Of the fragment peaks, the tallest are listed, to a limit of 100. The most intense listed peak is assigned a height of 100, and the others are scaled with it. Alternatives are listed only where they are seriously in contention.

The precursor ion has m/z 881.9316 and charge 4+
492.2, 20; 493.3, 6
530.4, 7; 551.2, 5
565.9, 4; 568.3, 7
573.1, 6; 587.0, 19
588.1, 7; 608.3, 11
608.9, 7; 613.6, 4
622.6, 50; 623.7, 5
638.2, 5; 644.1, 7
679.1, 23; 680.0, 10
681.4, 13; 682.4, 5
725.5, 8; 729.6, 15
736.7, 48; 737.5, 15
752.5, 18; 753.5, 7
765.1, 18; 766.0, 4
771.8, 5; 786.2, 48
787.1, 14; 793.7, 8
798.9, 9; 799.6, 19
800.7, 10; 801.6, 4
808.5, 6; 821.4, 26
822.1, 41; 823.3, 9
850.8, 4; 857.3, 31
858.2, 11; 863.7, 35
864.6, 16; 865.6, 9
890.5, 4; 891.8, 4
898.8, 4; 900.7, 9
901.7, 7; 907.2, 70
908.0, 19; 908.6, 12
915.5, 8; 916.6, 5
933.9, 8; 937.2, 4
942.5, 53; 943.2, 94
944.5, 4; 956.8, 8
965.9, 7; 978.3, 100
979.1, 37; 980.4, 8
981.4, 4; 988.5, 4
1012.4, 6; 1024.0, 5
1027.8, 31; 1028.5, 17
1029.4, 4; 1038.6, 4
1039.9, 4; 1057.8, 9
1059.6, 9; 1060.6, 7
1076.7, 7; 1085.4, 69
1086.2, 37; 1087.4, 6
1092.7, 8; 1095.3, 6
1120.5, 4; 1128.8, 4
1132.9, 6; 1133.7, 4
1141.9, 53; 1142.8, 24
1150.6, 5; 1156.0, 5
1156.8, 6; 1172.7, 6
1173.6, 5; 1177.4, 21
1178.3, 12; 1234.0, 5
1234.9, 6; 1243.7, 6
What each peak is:
mz,ion
638.2,y_6
752.5,y_7
915.5,y_8
608.3,y_11++
798.9,y_14++
863.7,y_15++
907.2,y_16++
942.5,y_17++
978.3,y_18++
1027.8,y_19++
1085.4,y_20++
1141.9,y_21++
1177.4,y_22++
492.2,b_5
988.5,b_10
1059.6,b_11
1172.7,b_12
587.0,b_12++
1243.7,b_13
622.6,b_13++
679.1,b_14++
736.7,b_15++
786.2,b_16++
821.4,b_17++
857.3,b_18++
900.7,b_19++
493.3,b_5 13C
753.5,y_7 13C
916.6,y_8 13C
1060.6,b_11 13C
1173.6,b_12 13C
Peptide call: AAGYEPGKDVALALDVAASEFYADGKYNFEGSAK
Match probability: 99%
Modifications: none
Theoretical neutral mass: 3523.6783 Da
Precursor mass error: +5.4 ppm
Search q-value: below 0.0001
Protein's organism: Cutibacterium granulosum
Observed mass: 3523.697 Da
Stretches of unproven order: A1-E5, P6-V10, F21-A23, D24-K26, F29-K34

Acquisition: Origin (species): Cutibacterium granulosum DSM 20700. Enzyme used for proteolysis: trypsin. How were the spectra acquired? On Orbitrap Fusion Lumos, using CID. Fragment m/z values are accurate only to about 0.5.